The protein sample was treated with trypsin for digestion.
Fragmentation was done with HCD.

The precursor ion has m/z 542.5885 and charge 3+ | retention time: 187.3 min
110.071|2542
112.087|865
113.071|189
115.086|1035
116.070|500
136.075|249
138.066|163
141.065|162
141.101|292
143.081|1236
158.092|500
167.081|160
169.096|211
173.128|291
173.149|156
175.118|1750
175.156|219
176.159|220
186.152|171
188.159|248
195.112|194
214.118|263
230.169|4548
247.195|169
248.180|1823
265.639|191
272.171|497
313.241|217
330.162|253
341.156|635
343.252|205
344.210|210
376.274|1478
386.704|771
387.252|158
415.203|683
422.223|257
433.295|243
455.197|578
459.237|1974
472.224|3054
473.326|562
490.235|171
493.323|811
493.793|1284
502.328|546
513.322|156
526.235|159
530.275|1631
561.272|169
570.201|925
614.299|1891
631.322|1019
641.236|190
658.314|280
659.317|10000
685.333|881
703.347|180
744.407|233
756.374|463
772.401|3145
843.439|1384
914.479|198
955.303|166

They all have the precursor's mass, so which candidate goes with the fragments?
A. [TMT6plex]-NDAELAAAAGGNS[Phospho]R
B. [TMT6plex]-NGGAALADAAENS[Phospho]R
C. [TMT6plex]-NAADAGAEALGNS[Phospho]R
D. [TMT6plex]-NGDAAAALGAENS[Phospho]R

The answer is A, [TMT6plex]-NDAELAAAAGGNS[Phospho]R. Matched b and y ion counts: 10 for A, 2 for B, 2 for C and 2 for D.

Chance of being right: 99%
Labelled peaks: 112.087 -> imm(R-NH3), 115.086 -> internal-AA-CO, 143.081 -> internal-AA, 158.092 -> y1-NH3, 175.118 -> y1, 214.118 -> internal-AAA, 230.169 -> tag ion, 344.210 -> b1, 415.203 -> y4-H3PO4, 459.237 -> b2, 472.224 -> y5-H3PO4, 530.275 -> b3, 570.201 -> y5, 614.299 -> y7-H3PO4, 631.322 -> a4, 641.236 -> y6, 659.317 -> b4, 685.333 -> y8-H3PO4, 744.407 -> a5, 756.374 -> y9-H3PO4, 772.401 -> b5, 843.439 -> b6, 914.479 -> b7